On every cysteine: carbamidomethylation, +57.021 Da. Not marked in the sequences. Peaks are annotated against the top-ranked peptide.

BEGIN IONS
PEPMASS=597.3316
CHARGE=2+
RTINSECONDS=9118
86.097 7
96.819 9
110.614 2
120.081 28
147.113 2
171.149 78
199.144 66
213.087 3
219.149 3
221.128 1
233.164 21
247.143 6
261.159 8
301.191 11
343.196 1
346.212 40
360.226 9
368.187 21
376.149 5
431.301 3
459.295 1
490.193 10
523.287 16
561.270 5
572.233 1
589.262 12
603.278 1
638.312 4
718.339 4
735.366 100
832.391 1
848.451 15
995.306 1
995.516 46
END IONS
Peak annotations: 86.097 (imm L/I) | 120.081 (imm F) | 147.113 (y1) | 171.149 (a2) | 199.144 (b2) | 213.087 (PD internal) | 219.149 (VF-CO internal) | 233.164 (FL-CO internal) | 247.143 (VF internal) | 261.159 (FL internal) | 343.196 (y3-NH3) | 346.212 (b3) | 360.226 (y3) | 368.187 (y6++) | 376.149 (PDY internal) | 431.301 (a4) | 459.295 (b4) | 490.193 (PDYN internal) | 523.287 (y4) | 589.262 (PDYNV internal) | 638.312 (y5) | 718.339 (y6-NH3) | 735.366 (y6) | 848.451 (y7) | 995.516 (y8)
Peptide matches:
1. VVFLPDYNVK: near certain, 99%
Modified residues: none | Theoretical neutral mass: 1192.6492 Da | Mass error: -0.5 ppm | Cleavages seen: 7 of 9 | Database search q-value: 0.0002 | Neutral mass: 1192.649 Da

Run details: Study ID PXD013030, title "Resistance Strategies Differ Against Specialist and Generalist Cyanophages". The peptides come from proteins digested with trypsin. Acquisition details: instrument Q Exactive, fragmentation HCD.